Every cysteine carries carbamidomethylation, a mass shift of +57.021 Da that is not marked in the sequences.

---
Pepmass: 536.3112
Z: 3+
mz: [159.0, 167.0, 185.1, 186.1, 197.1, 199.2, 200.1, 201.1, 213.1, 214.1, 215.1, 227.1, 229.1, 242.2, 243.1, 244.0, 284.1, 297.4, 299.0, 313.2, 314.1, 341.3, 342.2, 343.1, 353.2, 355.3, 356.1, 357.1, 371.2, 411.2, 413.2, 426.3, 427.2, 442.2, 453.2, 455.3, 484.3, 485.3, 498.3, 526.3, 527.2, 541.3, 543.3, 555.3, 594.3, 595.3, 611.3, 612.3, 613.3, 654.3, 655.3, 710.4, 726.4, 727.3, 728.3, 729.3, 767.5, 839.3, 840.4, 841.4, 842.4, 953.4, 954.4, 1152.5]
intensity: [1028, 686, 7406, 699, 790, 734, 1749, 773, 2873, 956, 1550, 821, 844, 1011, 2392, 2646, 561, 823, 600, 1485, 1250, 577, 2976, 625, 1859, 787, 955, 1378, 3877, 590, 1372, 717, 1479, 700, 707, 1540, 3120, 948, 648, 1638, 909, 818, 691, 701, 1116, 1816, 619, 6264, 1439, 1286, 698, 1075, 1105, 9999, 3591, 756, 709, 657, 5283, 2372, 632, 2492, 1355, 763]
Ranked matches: {"VLELAQLLDQIWR[+10.0083]": "high"}
Chemical formula: C68[13C]6H121N15[15N]4O20; Monoisotopic mass: 1605.9118 Da; Error: -0.0 ppm; Matched intensity: 67%
Fragment ions: 185.1 [y1] | 371.2 [y2] | 484.3 [y3] | 612.3 [y4] | 727.3 [y5] | 840.4 [y6] | 953.4 [y7] | 541.3 [y8²⁺] | 1152.5 [y9] | 213.1 [b2] | 342.2 [b3] | 455.3 [b4] | 526.3 [b5] | 654.3 [b6] | 767.5 [b7] | 167.0 [y1-H2O] | 353.2 [y2-H2O] | 594.3 [y4-H2O] | 595.3 [y4-NH3] | 710.4 [y5-NH3] | 427.2 [a4] | 159.0 [immonium W] | 485.3 [y3 13C] | 613.3 [y4 13C] | 655.3 [b6 13C] | 728.3 [y5 13C] | 841.4 [y6 13C] | 954.4 [y7 13C]

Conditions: Organism of origin: Homo sapiens. Data acquired on Orbitrap Fusion. Low-resolution MS/MS; allow 0.5 m/z on fragment masses.